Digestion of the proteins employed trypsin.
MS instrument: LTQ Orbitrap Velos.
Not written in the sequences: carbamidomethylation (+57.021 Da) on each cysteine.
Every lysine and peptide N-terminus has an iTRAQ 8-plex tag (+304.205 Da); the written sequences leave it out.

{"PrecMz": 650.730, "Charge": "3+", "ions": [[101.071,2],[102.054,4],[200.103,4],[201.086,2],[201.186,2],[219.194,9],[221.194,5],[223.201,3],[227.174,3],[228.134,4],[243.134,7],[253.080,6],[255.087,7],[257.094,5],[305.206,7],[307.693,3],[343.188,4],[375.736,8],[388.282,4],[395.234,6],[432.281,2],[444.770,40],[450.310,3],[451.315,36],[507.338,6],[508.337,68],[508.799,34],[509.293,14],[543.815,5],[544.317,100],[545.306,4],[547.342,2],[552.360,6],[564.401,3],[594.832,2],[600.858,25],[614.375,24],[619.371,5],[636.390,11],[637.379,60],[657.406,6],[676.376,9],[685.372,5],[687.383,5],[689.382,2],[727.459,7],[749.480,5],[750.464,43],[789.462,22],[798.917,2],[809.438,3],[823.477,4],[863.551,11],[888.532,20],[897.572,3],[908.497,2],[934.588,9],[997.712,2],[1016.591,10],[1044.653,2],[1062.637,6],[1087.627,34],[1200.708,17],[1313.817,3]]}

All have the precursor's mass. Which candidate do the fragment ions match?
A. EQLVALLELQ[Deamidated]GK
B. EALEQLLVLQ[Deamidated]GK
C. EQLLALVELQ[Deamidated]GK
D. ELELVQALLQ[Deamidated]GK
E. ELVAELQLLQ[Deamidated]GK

D.

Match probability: 99%
Annotated peaks: {"451.32": "y1", "508.34": "y2", "637.38": "y3", "750.46": "y4", "375.74": "y4++", "863.55": "y5", "432.28": "y5++", "934.59": "y6", "1062.64": "y7", "547.34": "b2", "676.38": "b3", "789.46": "b4", "888.53": "b5", "1016.59": "b6", "1087.63": "b7", "1200.71": "b8", "619.37": "y3-H2O", "200.10": "int. QA", "227.17": "int. LL", "228.13": "int. VQ", "243.13": "int. LE", "101.07": "immonium Q", "102.05": "immonium E"}